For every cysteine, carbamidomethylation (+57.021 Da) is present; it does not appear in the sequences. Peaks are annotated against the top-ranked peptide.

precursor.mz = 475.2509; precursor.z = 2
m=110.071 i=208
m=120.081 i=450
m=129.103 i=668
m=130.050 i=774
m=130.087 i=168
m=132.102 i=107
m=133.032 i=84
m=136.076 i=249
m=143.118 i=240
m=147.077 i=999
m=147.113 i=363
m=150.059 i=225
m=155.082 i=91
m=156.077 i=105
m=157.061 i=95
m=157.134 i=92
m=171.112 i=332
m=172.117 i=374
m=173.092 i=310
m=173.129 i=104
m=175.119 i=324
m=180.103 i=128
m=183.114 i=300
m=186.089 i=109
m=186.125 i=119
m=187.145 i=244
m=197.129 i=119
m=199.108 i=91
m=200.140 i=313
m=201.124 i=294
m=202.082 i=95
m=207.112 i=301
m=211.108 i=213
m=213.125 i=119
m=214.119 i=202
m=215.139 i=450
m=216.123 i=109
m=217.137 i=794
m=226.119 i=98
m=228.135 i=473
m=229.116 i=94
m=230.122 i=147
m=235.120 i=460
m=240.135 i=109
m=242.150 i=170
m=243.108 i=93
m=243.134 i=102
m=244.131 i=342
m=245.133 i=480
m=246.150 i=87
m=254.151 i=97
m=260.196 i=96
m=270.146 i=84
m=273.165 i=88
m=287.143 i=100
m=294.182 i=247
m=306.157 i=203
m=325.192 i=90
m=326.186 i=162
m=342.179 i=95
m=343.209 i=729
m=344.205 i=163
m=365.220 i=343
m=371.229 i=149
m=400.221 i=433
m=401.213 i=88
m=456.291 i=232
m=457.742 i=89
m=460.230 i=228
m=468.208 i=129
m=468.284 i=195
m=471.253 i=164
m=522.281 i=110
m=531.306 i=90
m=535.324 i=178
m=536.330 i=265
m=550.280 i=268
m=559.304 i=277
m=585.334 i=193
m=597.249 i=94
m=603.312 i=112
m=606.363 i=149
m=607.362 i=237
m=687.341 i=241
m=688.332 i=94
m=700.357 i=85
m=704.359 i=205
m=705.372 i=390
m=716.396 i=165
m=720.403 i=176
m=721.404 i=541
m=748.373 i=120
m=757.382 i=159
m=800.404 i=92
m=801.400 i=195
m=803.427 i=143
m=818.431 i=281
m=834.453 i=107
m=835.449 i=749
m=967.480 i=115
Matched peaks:
110.071 → H immonium
130.050 → y1-NH3
147.077 → y1
217.137 → a2
226.119 → int(APG)
228.135 → y2-H2O
229.116 → y2-NH3
245.133 → b2
246.150 → y2
254.151 → int(PGV)
306.157 → int(PHA)
400.221 → y4
401.213 → y8-NH3++
460.230 → int(PHAPG)
471.253 → y5
550.280 → b5
559.304 → int(PHAPGV)
704.359 → b7
705.372 → y7
803.427 → b8
Rank 1: MLPHAPGVQ (98%)
PTMs: none
Calculated mass: 948.4851 Da
Error: +2.2 ppm
Intensity explained: 28%
Cleavages seen: 5 of 8
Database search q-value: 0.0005
Precursor neutral mass: 948.487 Da
Cleavage: one end was not made by the enzyme
Stretches of unproven order: M1-L2, P3-H4, P6-G7

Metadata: Species of origin: Danio rerio. Conditions of this sample: material: gut; genotype: wild type. Digestion enzyme: trypsin. Instrument: Orbitrap Exploris 480 (fragmentation by HCD).